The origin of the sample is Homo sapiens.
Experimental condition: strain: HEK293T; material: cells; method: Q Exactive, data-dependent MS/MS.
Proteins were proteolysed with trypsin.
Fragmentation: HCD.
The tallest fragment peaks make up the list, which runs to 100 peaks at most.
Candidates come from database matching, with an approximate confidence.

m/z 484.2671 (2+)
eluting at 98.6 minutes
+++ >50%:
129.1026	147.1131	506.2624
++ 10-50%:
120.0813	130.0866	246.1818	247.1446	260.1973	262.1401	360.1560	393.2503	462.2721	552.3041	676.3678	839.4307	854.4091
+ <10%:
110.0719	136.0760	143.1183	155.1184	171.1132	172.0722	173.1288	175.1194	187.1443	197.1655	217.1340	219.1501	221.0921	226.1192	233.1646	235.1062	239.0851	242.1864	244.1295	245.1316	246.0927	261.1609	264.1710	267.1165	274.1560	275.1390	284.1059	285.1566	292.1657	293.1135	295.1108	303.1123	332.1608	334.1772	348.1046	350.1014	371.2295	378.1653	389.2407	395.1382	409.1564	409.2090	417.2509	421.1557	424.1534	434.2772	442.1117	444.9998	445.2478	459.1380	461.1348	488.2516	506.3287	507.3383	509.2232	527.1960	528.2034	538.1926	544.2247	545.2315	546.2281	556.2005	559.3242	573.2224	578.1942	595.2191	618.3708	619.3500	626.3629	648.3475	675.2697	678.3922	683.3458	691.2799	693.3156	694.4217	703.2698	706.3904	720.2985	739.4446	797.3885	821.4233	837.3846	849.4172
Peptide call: KYGIPFDK
Estimated confidence: 99%
Competing matches: none
Intensity explained: 63%
Measured neutral mass: 966.520 Da
Stretches of unproven order: none
Identified fragments: 506.2624 = y4 | 129.1026 = y1-H2O | 147.1131 = y1 | 839.4307 = y7 | 130.0866 = y1-NH3 | 676.3678 = y6 | 360.1560 = PFD internal | 262.1401 = y2 | 120.0813 = imm. F | 462.2721 = b4 | 171.1132 = GI internal | 136.0760 = imm. Y | 434.2772 = a4 | 488.2516 = y4-H2O | 409.2090 = y3 | 143.1183 = GI-CO internal | 821.4233 = b7 | 445.2478 = b4-NH3 | 275.1390 = b2-NH3 | 244.1295 = y2-H2O | 274.1560 = b2-H2O | 292.1657 = b2 | 332.1608 = b3-NH3 | 619.3500 = y5 | 264.1710 = a2 | 221.0921 = YG internal | 334.1772 = YGI internal | 559.3242 = b5 | 706.3904 = b6